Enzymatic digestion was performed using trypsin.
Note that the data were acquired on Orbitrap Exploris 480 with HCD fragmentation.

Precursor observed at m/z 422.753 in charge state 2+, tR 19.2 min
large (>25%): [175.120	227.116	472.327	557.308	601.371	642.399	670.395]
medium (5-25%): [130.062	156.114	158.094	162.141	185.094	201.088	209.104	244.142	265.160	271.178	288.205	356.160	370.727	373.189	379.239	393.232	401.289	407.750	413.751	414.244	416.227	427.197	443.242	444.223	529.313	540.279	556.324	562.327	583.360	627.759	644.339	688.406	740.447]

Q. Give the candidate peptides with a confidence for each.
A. SREAILR
Assignment confidence: confident

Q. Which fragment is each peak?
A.
y1-17	158.094
y1	175.120
internal EA	201.088
b2-17	227.116
b2	244.142
y2-17	271.178
y2	288.205
b3-17	356.160
y6-17^2	370.727
b3	373.189
y6^2	379.239
y3	401.289
precursor-18^2	413.751
precursor-17^2	414.244
a4	416.227
b4-17	427.197
b4	444.223
y4	472.327
a5	529.313
b5-17	540.279
b5	557.308
y5-18	583.360
y5	601.371
a6	642.399
b6	670.395
y6-17	740.447